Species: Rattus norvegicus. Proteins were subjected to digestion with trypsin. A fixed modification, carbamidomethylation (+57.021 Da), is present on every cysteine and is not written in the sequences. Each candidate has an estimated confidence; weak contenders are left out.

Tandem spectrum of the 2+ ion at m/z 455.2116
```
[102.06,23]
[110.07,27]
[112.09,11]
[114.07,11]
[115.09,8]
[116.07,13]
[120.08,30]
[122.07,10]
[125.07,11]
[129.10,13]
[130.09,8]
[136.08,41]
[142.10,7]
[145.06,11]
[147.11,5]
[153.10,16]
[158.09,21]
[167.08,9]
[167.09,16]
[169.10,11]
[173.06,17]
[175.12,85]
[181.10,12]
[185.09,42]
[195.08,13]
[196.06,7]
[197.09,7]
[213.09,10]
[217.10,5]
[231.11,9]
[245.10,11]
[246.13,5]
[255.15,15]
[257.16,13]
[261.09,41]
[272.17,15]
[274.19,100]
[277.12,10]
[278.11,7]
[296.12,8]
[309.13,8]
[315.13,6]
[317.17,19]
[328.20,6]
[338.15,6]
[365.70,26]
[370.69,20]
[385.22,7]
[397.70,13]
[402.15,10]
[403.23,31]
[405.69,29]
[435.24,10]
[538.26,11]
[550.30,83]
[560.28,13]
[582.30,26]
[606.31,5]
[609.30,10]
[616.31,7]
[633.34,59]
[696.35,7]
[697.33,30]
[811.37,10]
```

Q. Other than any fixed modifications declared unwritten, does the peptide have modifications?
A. Yes, the peptide is modified: oxidation on M3.

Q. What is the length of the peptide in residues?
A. 7 residues.

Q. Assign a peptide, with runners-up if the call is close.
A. DPM(ox)FEVR (99%)

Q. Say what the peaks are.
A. 175.12 -> y1, 274.19 -> y2, 403.23 -> y3, 550.30 -> y4, 697.33 -> y5, 397.70 -> y6^2, 213.09 -> b2, 158.09 -> y1-NH3, 257.16 -> y2-NH3, 385.22 -> y3-H2O, 633.34 -> y5-CH4SO, 365.70 -> y6-CH4SO^2, 195.08 -> b2-H2O, 296.12 -> b3-CH4SO, 185.09 -> a2, 245.10 -> int PM(ox), 277.12 -> int FE, 102.06 -> imm(E), 112.09 -> imm(R-NH3), 120.08 -> imm(F)

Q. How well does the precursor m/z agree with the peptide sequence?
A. That is an error of +2.7 ppm, since the calculated m/z is 455.2104.